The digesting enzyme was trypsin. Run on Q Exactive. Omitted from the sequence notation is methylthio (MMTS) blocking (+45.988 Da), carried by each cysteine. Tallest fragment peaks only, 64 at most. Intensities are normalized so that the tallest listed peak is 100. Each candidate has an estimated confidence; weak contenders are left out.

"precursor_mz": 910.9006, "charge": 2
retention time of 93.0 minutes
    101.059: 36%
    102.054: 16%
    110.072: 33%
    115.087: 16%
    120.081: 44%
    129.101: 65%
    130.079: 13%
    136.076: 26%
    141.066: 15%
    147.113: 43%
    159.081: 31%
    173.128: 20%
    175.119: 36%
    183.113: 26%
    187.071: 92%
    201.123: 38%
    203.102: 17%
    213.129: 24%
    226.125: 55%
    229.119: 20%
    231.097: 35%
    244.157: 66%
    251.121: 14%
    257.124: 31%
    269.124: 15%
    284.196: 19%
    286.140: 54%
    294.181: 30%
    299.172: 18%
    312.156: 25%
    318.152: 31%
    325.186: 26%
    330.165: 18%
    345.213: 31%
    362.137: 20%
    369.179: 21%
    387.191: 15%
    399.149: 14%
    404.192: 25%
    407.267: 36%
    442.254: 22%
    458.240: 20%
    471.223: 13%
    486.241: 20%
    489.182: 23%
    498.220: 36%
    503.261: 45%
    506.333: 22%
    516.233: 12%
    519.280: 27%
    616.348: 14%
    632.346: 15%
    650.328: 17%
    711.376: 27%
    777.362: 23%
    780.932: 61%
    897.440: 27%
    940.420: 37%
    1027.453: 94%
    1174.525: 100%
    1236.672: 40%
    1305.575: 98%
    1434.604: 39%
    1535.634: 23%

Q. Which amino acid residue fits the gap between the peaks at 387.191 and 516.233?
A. The gap comes to 129.042. The residue that fits is glutamate (E), residue mass 129.043.

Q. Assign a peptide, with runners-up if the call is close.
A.
  GEVTEMFSYEESSTPK (secure, 99%)

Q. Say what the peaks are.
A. y1+ = 147.11, y3+ = 345.21, y5+ = 519.28, y7+ = 777.36, y8+ = 940.42, y9+ = 1027.45, y10+ = 1174.53, y11+ = 1305.58, y12+ = 1434.60, y13+ = 1535.63, b2+ = 187.07, b3+ = 286.14, b4+ = 387.19, b5+ = 516.23, y1-H2O+ = 129.10, b4-H2O+ = 369.18, b5-H2O+ = 498.22, EVT-H2O internal = 312.16, EVT internal = 330.17, TEM internal = 362.14, E immonium = 102.05, F immonium = 120.08, Y immonium = 136.08